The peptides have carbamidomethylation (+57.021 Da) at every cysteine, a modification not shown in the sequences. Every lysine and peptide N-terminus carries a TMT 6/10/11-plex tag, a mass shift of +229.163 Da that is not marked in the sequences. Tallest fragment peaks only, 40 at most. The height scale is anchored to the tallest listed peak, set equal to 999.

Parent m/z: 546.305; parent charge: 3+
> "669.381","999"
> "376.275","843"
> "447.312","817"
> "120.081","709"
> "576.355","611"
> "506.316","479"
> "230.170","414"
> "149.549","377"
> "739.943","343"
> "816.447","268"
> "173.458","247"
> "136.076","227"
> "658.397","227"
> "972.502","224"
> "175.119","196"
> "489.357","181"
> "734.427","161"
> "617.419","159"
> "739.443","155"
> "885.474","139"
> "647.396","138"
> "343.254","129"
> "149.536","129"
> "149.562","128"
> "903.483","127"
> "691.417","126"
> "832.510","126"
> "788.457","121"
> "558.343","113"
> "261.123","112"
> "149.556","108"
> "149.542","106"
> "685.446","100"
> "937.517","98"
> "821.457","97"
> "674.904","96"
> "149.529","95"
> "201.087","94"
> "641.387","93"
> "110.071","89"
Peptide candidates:
- IYYFSSAEAK (99%)
PTMs: only the fixed ones | Theoretical neutral mass: 1635.8914 Da | Explained intensity: 68% | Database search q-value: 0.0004 | From protein: Adenylate kinase 9 (AK9, Q5TCS8) | Protein positions: 961-970 | Precursor neutral mass: 1635.893 Da | Residues whose order the peaks leave open: none
Explained peaks: 120.081 = imm F, 136.076 = imm Y, 201.087 = internal-AE, 230.170 = whole tag, 343.254 = b1, 376.275 = y1, 447.312 = y2, 506.316 = b2, 558.343 = y3-18, 576.355 = y3, 641.387 = a3, 647.396 = y4, 669.381 = b3, 734.427 = y5, 788.457 = a4, 816.447 = b4, 821.457 = y6, 885.474 = b5-18, 903.483 = b5, 972.502 = b6-18

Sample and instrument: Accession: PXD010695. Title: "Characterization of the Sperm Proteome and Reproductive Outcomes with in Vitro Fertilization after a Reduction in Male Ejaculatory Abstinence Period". The sample originates from Homo sapiens. Recorded for this sample: material: sperm from semen; clinical group: normal. Digestion was done with trypsin. Mass spectrometer: Orbitrap Fusion. Fragmentation method: HCD.